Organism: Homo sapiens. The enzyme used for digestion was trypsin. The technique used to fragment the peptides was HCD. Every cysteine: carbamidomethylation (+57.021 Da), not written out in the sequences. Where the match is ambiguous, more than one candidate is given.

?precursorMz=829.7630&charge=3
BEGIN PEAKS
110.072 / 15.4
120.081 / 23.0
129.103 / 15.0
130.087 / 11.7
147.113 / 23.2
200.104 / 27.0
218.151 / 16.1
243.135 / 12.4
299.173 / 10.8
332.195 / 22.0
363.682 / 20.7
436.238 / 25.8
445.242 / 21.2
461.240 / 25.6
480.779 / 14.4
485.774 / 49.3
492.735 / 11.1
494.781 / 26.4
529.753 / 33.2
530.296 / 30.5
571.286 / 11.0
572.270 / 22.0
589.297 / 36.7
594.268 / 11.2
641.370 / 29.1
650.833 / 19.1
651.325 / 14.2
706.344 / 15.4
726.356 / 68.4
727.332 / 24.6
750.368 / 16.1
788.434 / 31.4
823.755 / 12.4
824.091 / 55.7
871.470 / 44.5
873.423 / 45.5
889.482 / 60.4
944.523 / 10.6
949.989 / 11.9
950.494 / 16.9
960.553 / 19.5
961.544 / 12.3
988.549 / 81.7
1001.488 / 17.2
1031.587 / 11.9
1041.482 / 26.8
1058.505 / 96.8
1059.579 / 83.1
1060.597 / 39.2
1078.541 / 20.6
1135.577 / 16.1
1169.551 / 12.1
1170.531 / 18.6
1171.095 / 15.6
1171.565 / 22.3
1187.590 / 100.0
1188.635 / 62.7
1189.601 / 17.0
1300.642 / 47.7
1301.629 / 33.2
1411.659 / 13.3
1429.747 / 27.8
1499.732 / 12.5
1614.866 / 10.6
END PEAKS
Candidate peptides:
- IRELEFTVAQLEGQFHQENAK	99%
Modifications: none
Formula: C110H171N31O35
Calculated mass: 2486.2554 Da
Intensity explained: 85%
Protein match: KN motif and ankyrin repeat domain-containing protein 4 (KANK4, Q5T7N3)
Protein positions: 384-404
Neutral mass: 2486.267 Da
Order taken from the database: R2-E5
Labelled peaks:
147.113  y(1)
218.151  y(2)
332.195  y(3)
461.240  y(4)
589.297  y(5)
726.356  y(6)
363.682  y(6)++
873.423  y(7)
1001.488  y(8)
1058.505  y(9)
529.753  y(9)++
594.268  y(10)++
1300.642  y(11)
1499.732  y(13)
750.368  y(13)++
1187.590  y(20)++
641.370  b(5)
788.434  b(6)
889.482  b(7)
445.242  b(7)++
988.549  b(8)
494.781  b(8)++
1059.579  b(9)
530.296  b(9)++
1429.747  b(12)
1614.866  b(14)
949.989  b(16)++
1078.541  b(18)++
1135.577  b(19)++
1171.095  b(20)++
129.103  y(1)-H2O
130.087  y(1)-NH3
571.286  y(5)-H2O
572.270  y(5)-NH3
492.735  y(8)-NH3++
1041.482  y(9)-NH3
1169.551  y(10)-H2O
1170.531  y(10)-NH3
1411.659  y(12)-NH3
706.344  y(12)-NH3++
871.470  b(7)-H2O
436.238  b(7)-H2O++
485.774  b(8)-H2O++
960.553  a(8)
1031.587  a(9)
823.755  parent-H2O+++
824.091  parent-NH3+++
200.104  int AQ
243.135  int EL
299.173  int VAQ
110.072  immonium H
120.081  immonium F
950.494  b(16)++ iso1